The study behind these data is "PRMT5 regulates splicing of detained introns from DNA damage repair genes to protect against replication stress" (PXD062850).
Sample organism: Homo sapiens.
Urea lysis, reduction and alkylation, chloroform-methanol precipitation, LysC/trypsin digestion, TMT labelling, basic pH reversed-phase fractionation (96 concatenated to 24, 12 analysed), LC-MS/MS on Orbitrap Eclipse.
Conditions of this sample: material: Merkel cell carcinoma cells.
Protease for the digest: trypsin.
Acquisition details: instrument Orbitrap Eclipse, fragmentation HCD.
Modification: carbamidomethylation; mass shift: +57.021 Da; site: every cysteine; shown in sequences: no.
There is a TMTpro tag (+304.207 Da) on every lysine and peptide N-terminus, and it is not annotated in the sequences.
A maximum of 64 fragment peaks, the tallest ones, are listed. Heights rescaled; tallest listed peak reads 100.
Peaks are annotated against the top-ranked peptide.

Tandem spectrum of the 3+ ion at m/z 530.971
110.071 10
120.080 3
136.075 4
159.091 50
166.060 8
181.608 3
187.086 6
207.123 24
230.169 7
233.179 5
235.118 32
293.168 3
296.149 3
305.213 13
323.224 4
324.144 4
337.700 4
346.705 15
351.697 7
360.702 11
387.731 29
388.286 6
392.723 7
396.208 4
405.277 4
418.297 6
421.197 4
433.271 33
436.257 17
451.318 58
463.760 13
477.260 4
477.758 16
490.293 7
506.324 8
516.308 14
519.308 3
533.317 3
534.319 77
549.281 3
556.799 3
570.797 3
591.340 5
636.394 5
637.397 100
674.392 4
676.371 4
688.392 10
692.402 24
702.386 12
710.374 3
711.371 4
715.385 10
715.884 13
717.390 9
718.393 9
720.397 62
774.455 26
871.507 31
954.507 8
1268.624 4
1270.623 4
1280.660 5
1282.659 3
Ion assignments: 451.318 (y1+ +K); 637.397 (y2+ +W); 774.455 (y3+ +H); 387.731 (y3++); 871.507 (y4+ +P); 436.257 (y4++); 433.271 (b1+ +Q); 534.319 (b2+ +T); 720.397 (b3+ +W); 954.507 (b5+ +PH); 477.758 (b5++); 570.797 (b6++ +W); 516.308 (b2-H2O+); 702.386 (b3-H2O+); 405.277 (a1+); 506.324 (a2+); 692.402 (a3+); 207.123 (internal PH-CO); 235.118 (internal PH); 296.149 (internal HW-CO); 324.144 (internal HW); 421.197 (internal WPH); 110.071 (imm(H)); 159.091 (imm(W)); 305.213 (whole tag)
Candidate peptides:
- QTWPHWK: 99%
Molecular formula: C64[13C]14H113N15[15N]4O16
Bond coverage: 6 of 6
Species: Homo sapiens
Observed mass: 1589.891 Da
Order taken from the database: none